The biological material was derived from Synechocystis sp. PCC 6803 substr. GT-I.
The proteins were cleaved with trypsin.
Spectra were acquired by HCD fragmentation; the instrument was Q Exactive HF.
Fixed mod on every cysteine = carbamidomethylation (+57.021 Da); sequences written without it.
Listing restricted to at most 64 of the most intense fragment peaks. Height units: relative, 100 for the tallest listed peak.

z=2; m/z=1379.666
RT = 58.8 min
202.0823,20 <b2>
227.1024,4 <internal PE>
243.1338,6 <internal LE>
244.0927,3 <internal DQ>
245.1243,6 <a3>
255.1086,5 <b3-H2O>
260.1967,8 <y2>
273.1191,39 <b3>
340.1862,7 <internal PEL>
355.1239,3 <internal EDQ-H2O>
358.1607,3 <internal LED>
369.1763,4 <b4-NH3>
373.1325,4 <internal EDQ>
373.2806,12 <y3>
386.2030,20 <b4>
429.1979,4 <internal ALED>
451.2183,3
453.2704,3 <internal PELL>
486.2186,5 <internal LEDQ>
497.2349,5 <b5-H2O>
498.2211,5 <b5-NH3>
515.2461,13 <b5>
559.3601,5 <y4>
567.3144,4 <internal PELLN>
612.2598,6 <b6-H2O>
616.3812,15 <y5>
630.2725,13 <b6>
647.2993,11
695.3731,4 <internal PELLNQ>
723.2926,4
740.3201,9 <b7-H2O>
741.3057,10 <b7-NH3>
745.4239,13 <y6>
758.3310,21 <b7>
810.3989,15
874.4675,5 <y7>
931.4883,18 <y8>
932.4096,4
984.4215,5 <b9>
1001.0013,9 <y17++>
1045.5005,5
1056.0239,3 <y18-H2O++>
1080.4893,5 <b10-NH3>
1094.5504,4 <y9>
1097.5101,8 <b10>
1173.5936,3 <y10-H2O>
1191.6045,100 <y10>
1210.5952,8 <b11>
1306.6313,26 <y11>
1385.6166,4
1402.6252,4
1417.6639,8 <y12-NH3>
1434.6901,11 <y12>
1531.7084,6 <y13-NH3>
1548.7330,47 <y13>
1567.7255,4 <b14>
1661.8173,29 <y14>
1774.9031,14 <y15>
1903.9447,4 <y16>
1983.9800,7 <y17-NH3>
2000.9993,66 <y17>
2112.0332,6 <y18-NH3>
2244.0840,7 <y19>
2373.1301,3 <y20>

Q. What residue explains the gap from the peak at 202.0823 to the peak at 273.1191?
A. The difference is 71.0368, which corresponds to alanine (A), residue mass 71.0371.

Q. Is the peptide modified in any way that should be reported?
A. No, there is none to report.

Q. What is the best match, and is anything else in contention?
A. NSALEDQPELLNQDPYGEEGWLIK
Confidence: confident

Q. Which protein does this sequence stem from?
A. Glycine cleavage system H protein (gcvH, P73560), residues 82 to 105.

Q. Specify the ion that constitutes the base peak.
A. At m/z 1191.6045 the ion is y10, which denotes the last 10 residues (PYGEEGWLIK), charge 1+.